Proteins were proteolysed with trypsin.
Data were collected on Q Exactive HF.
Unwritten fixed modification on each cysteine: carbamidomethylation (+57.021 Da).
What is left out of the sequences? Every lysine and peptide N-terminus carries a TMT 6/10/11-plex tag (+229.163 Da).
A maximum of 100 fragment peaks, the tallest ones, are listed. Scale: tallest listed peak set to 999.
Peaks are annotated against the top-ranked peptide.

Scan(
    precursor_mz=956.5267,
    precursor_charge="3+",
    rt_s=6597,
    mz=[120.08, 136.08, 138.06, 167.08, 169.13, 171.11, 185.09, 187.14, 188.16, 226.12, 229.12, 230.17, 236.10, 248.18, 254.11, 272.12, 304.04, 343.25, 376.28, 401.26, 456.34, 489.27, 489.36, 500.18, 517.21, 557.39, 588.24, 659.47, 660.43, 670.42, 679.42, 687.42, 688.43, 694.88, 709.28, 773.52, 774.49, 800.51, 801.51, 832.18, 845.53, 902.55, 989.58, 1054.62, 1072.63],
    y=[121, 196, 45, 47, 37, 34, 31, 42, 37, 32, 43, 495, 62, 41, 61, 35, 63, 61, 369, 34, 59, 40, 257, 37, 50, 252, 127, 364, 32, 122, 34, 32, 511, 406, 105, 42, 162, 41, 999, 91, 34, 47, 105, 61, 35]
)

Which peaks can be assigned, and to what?
imm(Y) 136.08; PS-H2O internal 167.08; AV internal 171.11; PS internal 185.09; VE internal 229.12; intact tag 230.17; PSS-H2O internal 254.11; PSS internal 272.12; b1 343.25; y1 376.28; b2 456.34; y2 489.36; PSSMN internal 517.21; b3 557.39; PSSMNA internal 588.24; y4 659.47; a4 660.43; b4-H2O 670.42; b4 688.43; a5 773.52; y5 774.49; b5 801.51; y6 845.53; y7 902.55; y8 989.58; b8-H2O 1054.62; b8 1072.63

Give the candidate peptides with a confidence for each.
IITMLPSSMNAVEVYSGAN[Deamidated]GILK
Est. probability: 0.99
Runners-up: none found